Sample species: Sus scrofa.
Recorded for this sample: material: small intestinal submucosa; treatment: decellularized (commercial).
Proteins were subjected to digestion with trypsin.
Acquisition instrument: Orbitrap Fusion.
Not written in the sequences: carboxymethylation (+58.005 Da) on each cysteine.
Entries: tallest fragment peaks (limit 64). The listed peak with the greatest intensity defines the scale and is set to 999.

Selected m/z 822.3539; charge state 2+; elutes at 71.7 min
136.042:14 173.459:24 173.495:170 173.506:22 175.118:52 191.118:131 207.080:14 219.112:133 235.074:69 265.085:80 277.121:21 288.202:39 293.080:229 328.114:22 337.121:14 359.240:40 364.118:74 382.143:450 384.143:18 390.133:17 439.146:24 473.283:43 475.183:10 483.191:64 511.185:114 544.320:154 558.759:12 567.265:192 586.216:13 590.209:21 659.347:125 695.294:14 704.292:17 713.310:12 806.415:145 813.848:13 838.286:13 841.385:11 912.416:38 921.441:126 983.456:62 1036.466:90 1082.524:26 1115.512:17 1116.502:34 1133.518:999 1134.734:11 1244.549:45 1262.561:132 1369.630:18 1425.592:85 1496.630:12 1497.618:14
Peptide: FAM[Dioxidation]EPDDFDANALR
Posterior probability: 90%
Runners-up: none in contention
Formula: C70H102N18O26S; Mass error: -0.1 ppm; Share of listed intensity explained: 87%; Bond coverage: 13 of 13; Stretches of unproven order: none
Annotated peaks: 175.118: y1 | 191.118: a2 | 207.080: int AM[Dioxidation]-CO | 219.112: b2 | 235.074: int AM[Dioxidation] | 265.085: int M[Dioxidation]E-CO | 288.202: y2 | 293.080: int M[Dioxidation]E | 328.114: int PDD | 359.240: y3 | 364.118: int AM[Dioxidation]E | 382.143: b3 | 390.133: int M[Dioxidation]EP | 473.283: y4 | 475.183: int PDDF | 483.191: a4 | 511.185: b4 | 544.320: y5 | 567.265: y10^2 | 590.209: int PDDFD | 659.347: y6 | 704.292: y12-H2O^2 | 806.415: y7 | 838.286: b7 | 921.441: y8 | 1036.466: y9 | 1115.512: y10-H2O | 1116.502: y10-NH3 | 1133.518: y10 | 1244.549: y11-H2O | 1262.561: y11 | 1425.592: y12 | 1496.630: y13